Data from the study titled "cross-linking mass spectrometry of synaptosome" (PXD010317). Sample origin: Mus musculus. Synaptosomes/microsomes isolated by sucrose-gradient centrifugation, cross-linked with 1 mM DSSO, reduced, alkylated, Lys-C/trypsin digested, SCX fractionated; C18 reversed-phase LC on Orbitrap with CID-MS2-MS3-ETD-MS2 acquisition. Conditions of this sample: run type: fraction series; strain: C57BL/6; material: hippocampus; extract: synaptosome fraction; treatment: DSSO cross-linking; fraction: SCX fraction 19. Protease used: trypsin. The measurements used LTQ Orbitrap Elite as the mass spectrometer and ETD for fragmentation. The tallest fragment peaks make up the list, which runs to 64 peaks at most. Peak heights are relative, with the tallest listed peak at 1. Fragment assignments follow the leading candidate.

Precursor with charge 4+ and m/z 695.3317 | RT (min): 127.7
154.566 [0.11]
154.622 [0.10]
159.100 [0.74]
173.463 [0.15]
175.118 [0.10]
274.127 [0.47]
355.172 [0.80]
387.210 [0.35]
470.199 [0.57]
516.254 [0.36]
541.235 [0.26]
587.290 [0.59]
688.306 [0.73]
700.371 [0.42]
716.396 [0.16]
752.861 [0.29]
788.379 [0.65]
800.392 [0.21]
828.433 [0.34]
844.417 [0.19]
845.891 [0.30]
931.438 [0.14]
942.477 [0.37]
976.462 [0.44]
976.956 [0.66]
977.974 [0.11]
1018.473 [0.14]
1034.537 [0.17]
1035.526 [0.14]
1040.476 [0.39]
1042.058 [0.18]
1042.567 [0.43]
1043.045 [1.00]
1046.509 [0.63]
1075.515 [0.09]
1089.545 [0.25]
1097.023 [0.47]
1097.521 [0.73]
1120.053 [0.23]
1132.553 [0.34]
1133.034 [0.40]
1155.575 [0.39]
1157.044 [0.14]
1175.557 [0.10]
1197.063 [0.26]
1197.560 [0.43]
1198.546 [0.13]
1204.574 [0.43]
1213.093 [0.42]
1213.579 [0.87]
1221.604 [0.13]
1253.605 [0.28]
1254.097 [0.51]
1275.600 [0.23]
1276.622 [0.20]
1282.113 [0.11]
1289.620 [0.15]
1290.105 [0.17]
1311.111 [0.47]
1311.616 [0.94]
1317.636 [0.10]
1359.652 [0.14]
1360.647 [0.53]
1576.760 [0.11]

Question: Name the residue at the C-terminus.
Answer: R, arginine.

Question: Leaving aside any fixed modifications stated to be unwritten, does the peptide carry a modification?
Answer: Nope.

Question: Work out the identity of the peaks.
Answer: y1 +R at 175.118 | y6 at 716.396 | z1 +R at 159.100 | z2 +D at 274.127 | z3 +L at 387.210 | z4 +E at 516.254 | z5 +A at 587.290 | z6 +L at 700.371 | z7 +Q at 828.433 | z8 +N at 942.477 | z9 +F at 1089.545 | z10 +D at 1204.574 | z11 +A at 1275.600 | z19 2+ at 1046.509 | z20 2+ +F at 1120.053 | z21 2+ +A at 1155.575 | z22 2+ +D at 1213.093 | c3 +EAH at 355.172 | c4 +D at 470.199 | c5 +A at 541.235 | c6 +F at 688.306 | c7 +R at 844.417 | c8 +S at 931.438 | c9 +S at 1018.473 | c14 2+ at 752.861 | c15 2+ +A at 788.379 | c16 2+ +D at 845.891 | c18 2+ +FN at 976.462 | c19 2+ +Q at 1040.476 | c20 2+ +L at 1097.023 | c21 2+ +A at 1132.553 | c22 2+ +E at 1197.063 | c23 2+ +L at 1253.605 | c24 2+ +D at 1311.111 | z11+H at 1276.622 | c18 2+ isotope at 976.956 | c20 2+ isotope at 1097.521 | c22 2+ isotope at 1197.560 | c23 2+ isotope at 1254.097 | c24 2+ isotope at 1311.616

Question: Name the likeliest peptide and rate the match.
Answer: EAHDAFRSSLSSAQADFNQLAELDR
Probability correct: 99%